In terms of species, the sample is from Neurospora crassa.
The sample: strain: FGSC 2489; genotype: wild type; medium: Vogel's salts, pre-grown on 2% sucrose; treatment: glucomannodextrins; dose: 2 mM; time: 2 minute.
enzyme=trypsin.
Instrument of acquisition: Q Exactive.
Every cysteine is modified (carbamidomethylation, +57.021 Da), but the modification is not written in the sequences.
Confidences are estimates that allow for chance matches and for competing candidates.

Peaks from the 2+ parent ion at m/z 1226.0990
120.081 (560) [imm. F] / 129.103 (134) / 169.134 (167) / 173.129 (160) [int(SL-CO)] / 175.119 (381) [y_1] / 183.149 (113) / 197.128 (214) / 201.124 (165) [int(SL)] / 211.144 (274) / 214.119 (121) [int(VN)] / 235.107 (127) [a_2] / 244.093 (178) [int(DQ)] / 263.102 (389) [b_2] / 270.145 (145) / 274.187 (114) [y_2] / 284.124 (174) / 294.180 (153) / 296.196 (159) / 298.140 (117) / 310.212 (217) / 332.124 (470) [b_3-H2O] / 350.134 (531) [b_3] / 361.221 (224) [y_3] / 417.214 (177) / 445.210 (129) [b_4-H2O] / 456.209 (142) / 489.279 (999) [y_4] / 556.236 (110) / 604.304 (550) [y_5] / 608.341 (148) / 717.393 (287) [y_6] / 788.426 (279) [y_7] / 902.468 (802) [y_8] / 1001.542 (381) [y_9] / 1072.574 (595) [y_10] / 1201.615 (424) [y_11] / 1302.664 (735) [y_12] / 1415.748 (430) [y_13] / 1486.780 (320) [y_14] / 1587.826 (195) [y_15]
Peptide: FDSLSADQTALTEAVNALDQSVR
How sure: confident
Mods: none | Formula: C103H167N29O40 | Error: -3.7 ppm | Bonds covered: 17 of 22 | Source protein: assimilatory sulfite reductase (NADPH) (cys-2, Q7RZE3) | Location: 552-574 | Observed mass: 2450.183 Da